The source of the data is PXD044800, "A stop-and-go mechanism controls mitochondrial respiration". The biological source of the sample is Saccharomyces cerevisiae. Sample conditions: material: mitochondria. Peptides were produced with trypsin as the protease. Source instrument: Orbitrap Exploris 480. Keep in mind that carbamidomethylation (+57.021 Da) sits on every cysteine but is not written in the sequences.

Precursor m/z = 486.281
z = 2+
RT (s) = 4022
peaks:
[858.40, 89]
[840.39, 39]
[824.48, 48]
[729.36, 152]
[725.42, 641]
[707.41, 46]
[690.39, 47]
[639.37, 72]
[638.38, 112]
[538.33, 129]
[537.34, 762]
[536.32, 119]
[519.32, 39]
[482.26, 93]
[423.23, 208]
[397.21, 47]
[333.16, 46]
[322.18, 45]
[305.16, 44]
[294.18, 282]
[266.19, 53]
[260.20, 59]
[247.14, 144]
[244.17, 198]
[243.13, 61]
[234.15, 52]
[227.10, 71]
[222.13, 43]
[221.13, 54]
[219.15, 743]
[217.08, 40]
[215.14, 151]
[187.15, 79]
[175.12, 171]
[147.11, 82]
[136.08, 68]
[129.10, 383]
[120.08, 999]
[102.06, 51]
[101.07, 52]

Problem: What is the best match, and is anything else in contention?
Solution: FVSTPPVPK (high)

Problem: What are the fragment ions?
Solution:
120.08: immonium F
129.10: y_1-H2O
147.11: y_1
219.15: a_2
244.17: y_2
247.14: b_2
294.18: internal PPV
537.34: y_5
638.38: y_6
707.41: y_7-H2O
725.42: y_7
824.48: y_8

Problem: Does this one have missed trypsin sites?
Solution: No.

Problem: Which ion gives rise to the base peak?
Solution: The peak at m/z 120.08 belongs to immonium F, i.e. the immonium ion of phenylalanine.

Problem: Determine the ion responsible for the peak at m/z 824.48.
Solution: The peak at m/z 824.48 comes from y_8, that is, the last 8 residues (VSTPPVPK), charge 1+.

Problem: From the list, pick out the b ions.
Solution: b2.